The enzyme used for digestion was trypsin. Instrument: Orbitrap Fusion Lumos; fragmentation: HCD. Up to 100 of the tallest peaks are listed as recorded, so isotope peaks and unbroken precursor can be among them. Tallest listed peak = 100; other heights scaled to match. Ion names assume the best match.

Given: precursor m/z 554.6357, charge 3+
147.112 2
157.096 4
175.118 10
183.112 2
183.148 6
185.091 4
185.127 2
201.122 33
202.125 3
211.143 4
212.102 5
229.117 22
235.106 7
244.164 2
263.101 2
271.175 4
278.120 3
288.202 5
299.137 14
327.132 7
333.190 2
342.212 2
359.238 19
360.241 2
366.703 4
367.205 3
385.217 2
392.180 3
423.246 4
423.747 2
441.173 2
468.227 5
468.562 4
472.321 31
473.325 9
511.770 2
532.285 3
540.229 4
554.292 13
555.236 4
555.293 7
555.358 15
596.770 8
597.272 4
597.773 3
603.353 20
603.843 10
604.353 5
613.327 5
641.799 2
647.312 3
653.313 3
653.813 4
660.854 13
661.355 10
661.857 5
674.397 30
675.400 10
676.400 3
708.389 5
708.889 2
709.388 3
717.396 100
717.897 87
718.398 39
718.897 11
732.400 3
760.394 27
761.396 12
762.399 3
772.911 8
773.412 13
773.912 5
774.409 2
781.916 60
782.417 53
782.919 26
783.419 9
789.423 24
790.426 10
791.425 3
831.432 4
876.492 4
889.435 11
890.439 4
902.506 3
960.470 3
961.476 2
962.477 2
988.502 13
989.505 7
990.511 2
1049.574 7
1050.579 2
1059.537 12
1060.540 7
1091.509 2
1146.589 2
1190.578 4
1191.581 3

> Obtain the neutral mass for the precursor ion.
It is 1660.885 Da, since (m/z − 1.00728) × 3 gives that value.

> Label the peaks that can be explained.
175.12 y1 +R, 288.20 y2 +I, 359.24 y3 +A, 472.32 y4 +L, 674.40 y6 +AM, 789.42 y7 +D, 902.51 y8 +I, 1049.57 y9 +F, 660.85 y11^2+ +DR, 717.40 y12^2+ +L, 781.92 y13^2+ +E, 229.12 b2 +VE, 613.33 b5 +LDR, 760.39 b6 +F, 988.50 b8 +ID, 1059.54 b9 +A, 1190.58 b10 +M, 271.18 y2-NH3, 342.21 y3-NH3, 708.39 y12-H2O^2+, 772.91 y13-H2O^2+, 201.12 a2, 732.40 a6, 185.13 internal-LA, 385.22 internal-LDR, 532.29 internal-LDRF, 202.13 a2 M+1, 360.24 y3 M+1, 473.33 y4 M+1, 661.36 y11^2+ M+1, 661.86 y11^2+ M+2, 675.40 y6 M+1, 676.40 y6 M+2, 708.89 y12-H2O^2+ M+1, 709.39 y12-H2O^2+ M+2, 717.90 y12^2+ M+1, 718.40 y12^2+ M+2, 718.90 y12^2+ M+3, 761.40 b6 M+1, 762.40 b6 M+2, 773.41 y13-H2O^2+ M+1, 773.91 y13-H2O^2+ M+2, 774.41 y13-H2O^2+ M+3, 782.42 y13^2+ M+1, 782.92 y13^2+ M+2, 783.42 y13^2+ M+3, 790.43 y7 M+1, 791.43 y7 M+2, 989.51 b8 M+1, 990.51 b8 M+2, 1050.58 y9 M+1, 1060.54 b9 M+1, 1191.58 b10 M+1

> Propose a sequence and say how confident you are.
VELDRFIDAMLAIR, very high

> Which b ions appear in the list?
b2, b5, b6, b8, b9 and b10.

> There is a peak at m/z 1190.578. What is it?
Peak m/z 1190.578 -> b10: the first 10 residues (VELDRFIDAM), charge 1+.